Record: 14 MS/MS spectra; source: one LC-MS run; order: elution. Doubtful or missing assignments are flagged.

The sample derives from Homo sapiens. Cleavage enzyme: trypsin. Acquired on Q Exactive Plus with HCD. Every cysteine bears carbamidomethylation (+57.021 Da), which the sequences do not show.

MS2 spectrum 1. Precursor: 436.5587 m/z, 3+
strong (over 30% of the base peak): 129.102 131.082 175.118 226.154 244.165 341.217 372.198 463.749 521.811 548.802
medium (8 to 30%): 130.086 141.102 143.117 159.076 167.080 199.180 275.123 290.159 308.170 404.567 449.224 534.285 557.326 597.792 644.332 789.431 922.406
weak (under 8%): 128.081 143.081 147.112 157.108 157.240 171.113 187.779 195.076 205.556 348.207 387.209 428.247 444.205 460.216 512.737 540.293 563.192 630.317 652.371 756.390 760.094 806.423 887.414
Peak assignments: 129.102 y1-H2O | 130.086 y1-NH3 | 143.117 a2 | 147.112 y1 | 171.113 b2 | 226.154 y2-H2O | 244.165 y2 | 308.170 internal GIH | 341.217 y3 | 444.205 y7++ | 463.749 y8-H3PO4++ | 512.737 y8++ | 548.802 y10-H3PO4++ | 597.792 y10++ | 652.371 y6-H3PO4 | 789.431 y7-H3PO4 | 887.414 y7
Sequence: IGIHHKNS[+79.9663]PPK
Certainty: almost certain
Mass error: -0.3 ppm | Matched intensity: 51% | Cleavages seen: 7 of 10 | From protein: Angiogenic factor with G patch and FHA domains 1 (AGGF1, Q8N302) | Residues: 322-332

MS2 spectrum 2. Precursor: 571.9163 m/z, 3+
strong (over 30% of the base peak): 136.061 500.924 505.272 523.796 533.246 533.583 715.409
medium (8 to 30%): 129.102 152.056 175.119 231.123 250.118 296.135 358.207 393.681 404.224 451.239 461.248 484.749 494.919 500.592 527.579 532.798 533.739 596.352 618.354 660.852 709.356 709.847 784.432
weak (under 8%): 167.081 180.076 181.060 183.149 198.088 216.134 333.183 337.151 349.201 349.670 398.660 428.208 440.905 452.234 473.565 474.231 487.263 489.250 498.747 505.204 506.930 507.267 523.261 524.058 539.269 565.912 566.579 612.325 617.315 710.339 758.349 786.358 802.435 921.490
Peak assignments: 175.119 y1 | 198.088 b2-H3PO4 | 333.183 y3 | 349.201 y7-H2O++ | 358.207 y7++ | 404.224 y4 | 461.248 y9-H3PO4++ | 473.565 y13+++ | 487.263 y5-H2O | 505.272 y5 | 565.912 precursor-H2O+++ | 612.325 y12-H3PO4++ | 618.354 y6 | 660.852 y13-H3PO4++ | 709.847 y13++ | 715.409 y7 | 784.432 y8-H3PO4 | 921.490 y9-H3PO4
Sequence: QS[+79.9663]PSSKHS[+79.9663]PLTASAR
Certainty: almost certain
Mass error: -0.8 ppm | Matched intensity: 32% | Cleavages seen: 7 of 14 | From protein: Histone-lysine N-methyltransferase, H3 lysine-79 specific (DOT1L, Q8TEK3) | Residues: 1058-1072

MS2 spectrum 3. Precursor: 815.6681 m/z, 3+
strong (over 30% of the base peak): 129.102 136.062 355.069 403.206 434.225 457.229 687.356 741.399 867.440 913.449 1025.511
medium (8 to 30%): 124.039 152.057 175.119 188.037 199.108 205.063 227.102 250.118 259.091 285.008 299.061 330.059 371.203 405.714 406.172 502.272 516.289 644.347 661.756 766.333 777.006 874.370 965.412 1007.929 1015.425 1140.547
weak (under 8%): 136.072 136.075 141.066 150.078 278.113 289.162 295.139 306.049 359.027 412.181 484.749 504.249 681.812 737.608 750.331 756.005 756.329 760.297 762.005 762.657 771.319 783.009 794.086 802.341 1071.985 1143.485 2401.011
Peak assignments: 141.066 b2-CH4SO | 175.119 y1 | 205.063 b2 | 259.091 internal EE | 289.162 y2 | 371.203 y6++ | 403.206 y3 | 405.714 y7-H3PO4++ | 434.225 y8-H3PO4++ | 484.749 y9-H3PO4++ | 516.289 y4 | 644.347 y5 | 661.756 b11++ | 741.399 y6 | 760.297 b14-H2O++ | 783.009 precursor-H3PO4+++ | 802.341 b7-H2O | 867.440 y8-H3PO4 | 965.412 y8 | 1007.929 y18-H3PO4++ | 1025.511 y10-H3PO4 | 1071.985 y19-H3PO4++ | 1140.547 y11-H3PO4 | 1143.485 b10-CH4SO
Sequence: GM[+15.9949]KDDKEEEEDGTGS[+79.9663]PQLNNR
Certainty: almost certain
Mass error: +1.1 ppm | Matched intensity: 43% | Cleavages seen: 9 of 20 | From protein: Beta-arrestin-1 (ARRB1, P49407) | Residues: 398-418

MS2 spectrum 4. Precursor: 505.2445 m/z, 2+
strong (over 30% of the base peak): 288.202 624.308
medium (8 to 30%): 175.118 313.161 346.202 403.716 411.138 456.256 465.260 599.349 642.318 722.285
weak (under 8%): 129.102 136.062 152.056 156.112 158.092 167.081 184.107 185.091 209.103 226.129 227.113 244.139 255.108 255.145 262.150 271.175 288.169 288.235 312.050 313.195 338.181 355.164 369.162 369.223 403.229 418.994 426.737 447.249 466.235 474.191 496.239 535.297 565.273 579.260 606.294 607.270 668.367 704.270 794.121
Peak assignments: 158.092 y1-NH3 | 175.118 y1 | 226.129 b2-H2O | 227.113 b2-NH3 | 244.139 b2 | 255.145 b5-H3PO4++ | 271.175 y2-NH3 | 288.202 y2 | 313.161 b3-H3PO4 | 403.229 y3 | 411.138 b3 | 456.256 precursor-H3PO4++ | 496.239 precursor-H2O++ | 599.349 y5 | 624.308 b6-H3PO4 | 668.367 y6-H3PO4 | 704.270 b6-H2O | 722.285 b6
Sequence: SRS[+79.9663]PVDLR
Certainty: almost certain
Mass error: -0.9 ppm | Matched intensity: 68% | Cleavages seen: 5 of 7 | From protein: Serine/threonine-protein kinase PRP4 homolog (PRP4K, Q13523) | Residues: 292-299

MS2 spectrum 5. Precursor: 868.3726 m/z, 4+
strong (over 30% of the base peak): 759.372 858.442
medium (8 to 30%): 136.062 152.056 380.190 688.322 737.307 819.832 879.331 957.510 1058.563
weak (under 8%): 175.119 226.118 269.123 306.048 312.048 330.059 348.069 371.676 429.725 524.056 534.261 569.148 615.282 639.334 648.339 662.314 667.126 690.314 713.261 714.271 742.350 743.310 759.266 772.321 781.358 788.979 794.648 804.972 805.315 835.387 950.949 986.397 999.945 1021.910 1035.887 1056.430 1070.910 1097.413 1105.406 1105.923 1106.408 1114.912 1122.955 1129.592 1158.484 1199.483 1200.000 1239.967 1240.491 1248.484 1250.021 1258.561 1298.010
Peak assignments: 175.119 y1 | 226.118 internal PQ | 269.123 internal GPN | 371.676 y7-NH3++ | 380.190 y7++ | 429.725 y8++ | 534.261 y5 | 615.282 b6-H3PO4 | 662.314 y6 | 713.261 b6 | 714.271 b20+++ | 742.350 y7-NH3 | 759.372 y7 | 804.972 b23+++ | 858.442 y8 | 879.331 b8-H3PO4 | 957.510 y9 | 986.397 b19-H3PO4++ | 1021.910 b20-H3PO4++ | 1058.563 y10 | 1070.910 b20++ | 1105.406 b21-H2O++ | 1129.592 y11 | 1248.484 b24-H2O++ | 1298.010 b25-H2O++
Sequence: SSSQRS[+79.9663]PS[+79.9663]PGPNHTSNSSNASNATVVPQNSSAR
Certainty: less likely
Next best: S[+79.9663]SSQRSPS[+79.9663]PGPNHTSNSSNASNATVVPQNSSAR, less likely; SS[+79.9663]SQRSPS[+79.9663]PGPNHTSNSSNASNATVVPQNSSAR, less likely; SSS[+79.9663]QRSPS[+79.9663]PGPNHTSNSSNASNATVVPQNSSAR, less likely
The peaks do not settle the modification site.

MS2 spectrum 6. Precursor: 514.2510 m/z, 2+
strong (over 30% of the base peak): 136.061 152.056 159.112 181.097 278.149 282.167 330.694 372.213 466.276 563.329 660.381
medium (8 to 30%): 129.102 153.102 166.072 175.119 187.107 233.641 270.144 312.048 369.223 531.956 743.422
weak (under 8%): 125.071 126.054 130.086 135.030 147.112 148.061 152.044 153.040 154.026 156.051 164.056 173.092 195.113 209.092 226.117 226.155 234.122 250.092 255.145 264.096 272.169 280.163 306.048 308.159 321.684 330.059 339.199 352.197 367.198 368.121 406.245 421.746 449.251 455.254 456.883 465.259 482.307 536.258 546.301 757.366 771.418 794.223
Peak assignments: 159.112 a2 | 175.119 y1 | 187.107 b2 | 195.113 internal PP | 233.641 y4++ | 255.145 y2-NH3 | 270.144 b3-H3PO4 | 272.169 y2 | 282.167 y5++ | 330.694 y6++ | 352.197 y3-NH3 | 367.198 b4-H3PO4 | 368.121 b3 | 369.223 y3 | 372.213 y7-H3PO4++ | 421.746 y8-H3PO4++ | 449.251 y4-NH3 | 465.259 precursor-H3PO4++ | 466.276 y4 | 546.301 y5-NH3 | 563.329 y5 | 660.381 y6 | 743.422 y7-H3PO4
Sequence: SVT[+79.9663]PPPPPR
Certainty: almost certain
Mass error: -2.4 ppm | Matched intensity: 58% | Cleavages seen: 7 of 8 | From protein: Serine/threonine-protein kinase LATS1 (LATS1, O95835) | Residues: 244-252

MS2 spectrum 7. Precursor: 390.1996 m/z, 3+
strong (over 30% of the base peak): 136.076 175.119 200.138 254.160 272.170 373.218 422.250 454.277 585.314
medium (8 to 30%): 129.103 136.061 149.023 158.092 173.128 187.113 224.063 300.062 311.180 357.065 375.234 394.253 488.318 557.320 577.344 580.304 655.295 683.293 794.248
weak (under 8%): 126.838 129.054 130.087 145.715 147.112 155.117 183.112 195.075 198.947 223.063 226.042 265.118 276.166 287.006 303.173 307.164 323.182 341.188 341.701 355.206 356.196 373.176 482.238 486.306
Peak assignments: 136.076 imm. Y | 158.092 y1-NH3 | 175.119 y1 | 187.113 y3++ | 254.160 b2 | 276.166 y2 | 323.182 b3-H3PO4 | 355.206 y3-H2O | 356.196 y3-NH3 | 373.218 y3 | 422.250 b4-H3PO4 | 486.306 y4 | 585.314 b5-H3PO4 | 655.295 a5 | 683.293 b5
Sequence: RPS[+79.9663]VYLPTR
Certainty: almost certain
Mass error: -2.7 ppm | Matched intensity: 45% | Cleavages seen: 5 of 8 | From protein: DET1- and DDB1-associated protein 1 (DDA1, Q9BW61) | Residues: 31-39

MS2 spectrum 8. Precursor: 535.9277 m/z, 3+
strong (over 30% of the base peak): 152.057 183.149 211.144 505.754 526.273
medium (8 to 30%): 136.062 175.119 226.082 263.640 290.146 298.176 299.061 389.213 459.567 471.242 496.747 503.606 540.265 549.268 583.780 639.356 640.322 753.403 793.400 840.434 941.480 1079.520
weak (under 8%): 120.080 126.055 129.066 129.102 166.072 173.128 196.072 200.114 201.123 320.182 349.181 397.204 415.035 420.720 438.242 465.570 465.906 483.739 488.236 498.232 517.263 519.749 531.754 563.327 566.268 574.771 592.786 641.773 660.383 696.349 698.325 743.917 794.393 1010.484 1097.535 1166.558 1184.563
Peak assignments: 173.128 internal IS-CO | 175.119 y1 | 183.149 a2 | 201.123 internal IS | 211.144 b2 | 263.640 y4++ | 290.146 y2 | 298.176 internal PIS | 320.182 y5++ | 389.213 y3 | 420.720 y7++ | 471.242 y8++ | 498.232 y13+++ | 505.754 y9-H3PO4++ | 526.273 y4 | 549.268 y10-H3PO4++ | 592.786 y11-H3PO4++ | 639.356 y5 | 641.773 y11++ | 753.403 y6 | 840.434 y7 | 941.480 y8 | 1097.535 y10-H3PO4 | 1184.563 y11-H3PO4
Sequence: LPISSS[+79.9663]TSNLHVDR
Certainty: highly likely
Next best: LPISS[+79.9663]STSNLHVDR, less likely
The peaks do not settle the modification site.
Mass error: +3.3 ppm | Matched intensity: 55% | Cleavages seen: 11 of 13 | From protein: Tetratricopeptide repeat protein 7B (TTC7B, Q86TV6) | Residues: 155-168

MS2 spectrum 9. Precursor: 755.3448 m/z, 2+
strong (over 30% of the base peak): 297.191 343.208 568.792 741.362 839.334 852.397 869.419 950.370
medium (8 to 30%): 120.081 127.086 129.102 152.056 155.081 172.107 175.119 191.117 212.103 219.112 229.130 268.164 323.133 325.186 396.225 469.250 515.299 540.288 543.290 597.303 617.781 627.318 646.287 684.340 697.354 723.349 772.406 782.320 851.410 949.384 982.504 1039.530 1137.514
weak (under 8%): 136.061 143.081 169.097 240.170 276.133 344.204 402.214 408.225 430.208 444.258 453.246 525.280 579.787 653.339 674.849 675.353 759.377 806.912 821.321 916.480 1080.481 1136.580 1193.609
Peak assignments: 120.081 imm. F | 127.086 internal GP-CO | 155.081 internal GP | 169.097 internal PA | 175.119 y1 | 191.117 a2 | 212.103 internal GPG | 219.112 b2 | 229.130 y2-NH3 | 268.164 internal PGL | 276.133 b3 | 325.186 internal GPGL | 343.208 y3 | 396.225 internal PGLQ | 402.214 a5 | 430.208 b5 | 453.246 internal PGLQG | 469.250 y5-H3PO4 | 515.299 a6 | 525.280 b6-H2O | 540.288 y6-H3PO4 | 543.290 b6 | 568.792 y13-H3PO4++ | 597.303 y14-H3PO4++ | 617.781 y13++ | 627.318 y7-H3PO4 | 646.287 y14++ | 653.339 b7-H2O | 684.340 y8-H3PO4 | 741.362 y9-H3PO4 | 782.320 y8 | 821.321 y9-H2O | 839.334 y9 | 869.419 y10-H3PO4 | 949.384 y10-H2O | 950.370 y10-NH3 | 982.504 y11-H3PO4 | 1039.530 y12-H3PO4 | 1080.481 y11 | 1136.580 y13-H3PO4 | 1193.609 y14-H3PO4
Sequence: AFGPGLQGGSAGS[+79.9663]PAR
Certainty: almost certain
Mass error: -1.5 ppm | Matched intensity: 75% | Cleavages seen: 8 of 15 | From protein: Filamin-A (FLNA, P21333) | Residues: 1072-1087

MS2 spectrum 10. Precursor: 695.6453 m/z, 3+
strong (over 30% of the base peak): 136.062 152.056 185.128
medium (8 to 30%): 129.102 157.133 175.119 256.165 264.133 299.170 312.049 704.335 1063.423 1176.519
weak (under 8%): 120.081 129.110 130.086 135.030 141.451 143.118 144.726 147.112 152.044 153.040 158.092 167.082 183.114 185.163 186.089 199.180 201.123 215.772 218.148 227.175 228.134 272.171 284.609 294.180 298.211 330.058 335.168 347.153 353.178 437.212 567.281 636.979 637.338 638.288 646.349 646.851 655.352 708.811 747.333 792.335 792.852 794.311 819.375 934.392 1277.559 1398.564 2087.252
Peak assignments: 120.081 imm. F | 129.102 y1-H2O | 130.086 y1-NH3 | 147.112 y1 | 157.133 a2 | 185.128 b2 | 256.165 b3 | 294.180 y2 | 299.170 internal ALN | 567.281 y5 | 704.335 y6 | 819.375 y7 | 934.392 y8 | 1063.423 y9 | 1176.519 y10 | 1277.559 y11
Sequence: IAALNAS[+79.9663]STIEDDHEGSFK
Certainty: more likely than not
Next best: IAALNASS[+79.9663]TIEDDHEGSFK, less likely
The peaks do not settle the modification site.
From protein: Calcineurin-binding protein cabin-1 (CABIN1, Q9Y6J0) | Residues: 4-22

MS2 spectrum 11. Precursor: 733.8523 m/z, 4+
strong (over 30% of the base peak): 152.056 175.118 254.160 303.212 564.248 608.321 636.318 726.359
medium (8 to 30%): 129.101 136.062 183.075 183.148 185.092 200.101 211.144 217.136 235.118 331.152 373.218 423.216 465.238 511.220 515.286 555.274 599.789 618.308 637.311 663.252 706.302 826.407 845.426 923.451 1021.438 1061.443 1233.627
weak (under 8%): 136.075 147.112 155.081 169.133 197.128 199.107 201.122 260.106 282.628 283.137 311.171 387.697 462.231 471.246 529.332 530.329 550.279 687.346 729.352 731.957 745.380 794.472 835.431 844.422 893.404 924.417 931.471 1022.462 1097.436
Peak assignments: 175.118 y1 | 282.628 b6++ | 311.171 internal PVN | 331.152 b7++ | 373.218 y3 | 387.697 b8++ | 423.216 b9++ | 462.231 y9-H3PO4++ | 511.220 y9++ | 555.274 internal PLSQE | 564.248 b6 | 729.352 precursor-H2O++++ | 826.407 y8-H3PO4 | 845.426 b9 | 923.451 y9-H3PO4 | 1021.438 y9 | 1233.627 y12-H3PO4
Sequence: HGGSPQPLATTPLSQEPVNPPSEAS[+79.9663]PTR
Certainty: more likely than not
Next best: HGGSPQPLATTPLSQEPVNPPS[+79.9663]EASPTR, less likely
The peaks do not settle the modification site.
From protein: Serine/arginine repetitive matrix protein 2 (SRRM2, Q9UQ35) | Residues: 374-401

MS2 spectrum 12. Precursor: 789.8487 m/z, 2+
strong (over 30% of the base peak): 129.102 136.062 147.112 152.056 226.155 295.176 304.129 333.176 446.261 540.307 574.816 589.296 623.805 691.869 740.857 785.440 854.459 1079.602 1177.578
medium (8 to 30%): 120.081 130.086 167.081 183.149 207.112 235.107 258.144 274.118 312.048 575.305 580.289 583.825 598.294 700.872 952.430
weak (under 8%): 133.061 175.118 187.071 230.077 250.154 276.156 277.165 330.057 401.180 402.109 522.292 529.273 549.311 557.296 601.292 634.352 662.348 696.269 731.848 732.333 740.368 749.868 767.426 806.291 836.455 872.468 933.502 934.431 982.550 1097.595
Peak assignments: 120.081 imm. F | 129.102 y1-H2O | 130.086 y1-NH3 | 147.112 y1 | 187.071 internal GE | 207.112 a2 | 226.155 internal PK | 235.107 b2 | 258.144 y2-H2O | 276.156 y2 | 304.129 b3-H3PO4 | 333.176 y3 | 401.180 b4-H3PO4 | 402.109 b3 | 446.261 y4 | 529.273 b5-H3PO4 | 540.307 y10-H3PO4++ | 557.296 y5-H2O | 575.305 y5 | 580.289 y10-H2O++ | 589.296 y10++ | 623.805 y11-H3PO4++ | 696.269 b6-H3PO4 | 732.333 internal PKS[+79.9663]PLE | 740.857 precursor-H3PO4++ | 767.426 y7-H2O | 785.440 y7 | 854.459 y8-H3PO4 | 934.431 y8-H2O | 952.430 y8 | 982.550 y9-H3PO4 | 1079.602 y10-H3PO4 | 1177.578 y10
Sequence: SFS[+79.9663]PKS[+79.9663]PLELGEK
Certainty: almost certain
Mass error: +3.1 ppm | Matched intensity: 67% | Cleavages seen: 9 of 12 | From protein: NGFI-A-binding protein 2 (NAB2, Q15742) | Residues: 157-169

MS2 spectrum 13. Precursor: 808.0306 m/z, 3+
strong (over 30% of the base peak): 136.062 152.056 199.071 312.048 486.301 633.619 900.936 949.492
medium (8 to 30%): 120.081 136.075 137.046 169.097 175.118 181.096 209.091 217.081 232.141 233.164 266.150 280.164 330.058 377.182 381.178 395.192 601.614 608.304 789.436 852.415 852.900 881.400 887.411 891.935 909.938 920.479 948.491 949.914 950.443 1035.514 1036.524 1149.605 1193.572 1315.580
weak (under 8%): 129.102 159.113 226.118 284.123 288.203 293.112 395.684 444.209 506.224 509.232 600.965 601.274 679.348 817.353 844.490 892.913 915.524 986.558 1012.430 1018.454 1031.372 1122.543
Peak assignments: 175.118 y1 | 181.096 a2 | 209.091 b2 | 266.150 internal PPA | 280.164 a3 | 284.123 internal PAD | 288.203 y2 | 377.182 b4-H2O | 381.178 internal PPAD | 395.192 b4 | 395.684 y6++ | 444.209 y7++ | 486.301 y4 | 506.224 b5-H2O | 509.232 internal PPADQ | 608.304 internal PPADQV | 789.436 y7-H3PO4 | 817.353 y14++ | 852.415 y16-H3PO4++ | 887.411 y7 | 900.936 y17-H3PO4++ | 920.479 y8-H3PO4 | 1018.454 y8 | 1122.543 y10-H3PO4 | 1193.572 y11-H3PO4
Sequence: [-17.0265]-QPVSEPPADQVASDMPHS[+79.9663]PTLR
Certainty: almost certain
Mass error: +1.1 ppm | Matched intensity: 38% | Cleavages seen: 9 of 21 | From protein: BCL-6 corepressor (BCOR, Q6W2J9) | Residues: 1110-1131

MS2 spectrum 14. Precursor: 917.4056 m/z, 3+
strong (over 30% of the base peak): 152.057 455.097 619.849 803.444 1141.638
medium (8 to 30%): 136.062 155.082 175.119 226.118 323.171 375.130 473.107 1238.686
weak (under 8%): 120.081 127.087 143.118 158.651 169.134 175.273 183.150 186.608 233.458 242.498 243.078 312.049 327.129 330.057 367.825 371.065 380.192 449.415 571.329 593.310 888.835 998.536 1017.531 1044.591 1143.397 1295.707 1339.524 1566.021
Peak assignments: 127.087 internal GP-CO | 155.082 internal GP | 175.119 y1 | 226.118 internal PQ | 323.171 internal PPQ | 327.129 b3-H2O | 380.192 internal GPPQ | 571.329 y10++ | 593.310 y5 | 619.849 y11++ | 803.444 y7 | 998.536 y20-H3PO4++ | 1044.591 y9 | 1141.638 y10 | 1238.686 y11 | 1295.707 y12
Sequence: ESQMT[+79.9663]PSHGGS[+79.9663]PVGPPQLPIMSSLR
Certainty: about even
Next best: ES[+79.9663]QMTPSHGGS[+79.9663]PVGPPQLPIMSSLR, less likely; ESQMT[+79.9663]PS[+79.9663]HGGSPVGPPQLPIMSSLR, less likely
The peaks do not settle the modification site.
From protein: Peregrin (BRPF1, P55201) | Residues: 916-940